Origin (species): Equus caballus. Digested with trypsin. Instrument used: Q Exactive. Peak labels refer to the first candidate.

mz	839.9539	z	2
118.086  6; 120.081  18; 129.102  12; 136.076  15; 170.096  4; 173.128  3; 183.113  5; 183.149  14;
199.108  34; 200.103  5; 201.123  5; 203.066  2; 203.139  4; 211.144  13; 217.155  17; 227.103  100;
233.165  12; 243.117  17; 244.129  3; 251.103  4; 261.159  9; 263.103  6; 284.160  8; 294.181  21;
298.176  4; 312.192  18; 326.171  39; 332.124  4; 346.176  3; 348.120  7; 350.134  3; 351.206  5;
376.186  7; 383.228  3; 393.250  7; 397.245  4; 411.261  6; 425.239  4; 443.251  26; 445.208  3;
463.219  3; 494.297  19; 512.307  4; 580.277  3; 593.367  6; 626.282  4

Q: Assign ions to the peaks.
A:
326.171: int VPE
443.251: y4
294.181: int PIT-H2O
120.081: imm(F)
312.192: int PIT
217.155: y2
136.076: imm(Y)
233.165: a2
261.159: b2
376.186: b3
118.086: y1
411.261: int PITV
397.245: int VTVP
298.176: int TVP
425.239: y4-H2O
626.282: b5
332.124: int FDS-H2O
512.307: int PITVT
350.134: int FDS
445.208: b4-H2O
463.219: b4

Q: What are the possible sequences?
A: LFDSYPITVTVPEVV
Certainty: 99%

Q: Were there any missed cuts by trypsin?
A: No missed cleavages.

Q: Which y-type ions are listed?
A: y1, y2 and y4.

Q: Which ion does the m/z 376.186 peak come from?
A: mz=376.186; ion=b3; description=the first 3 residues (LFD), charge 1+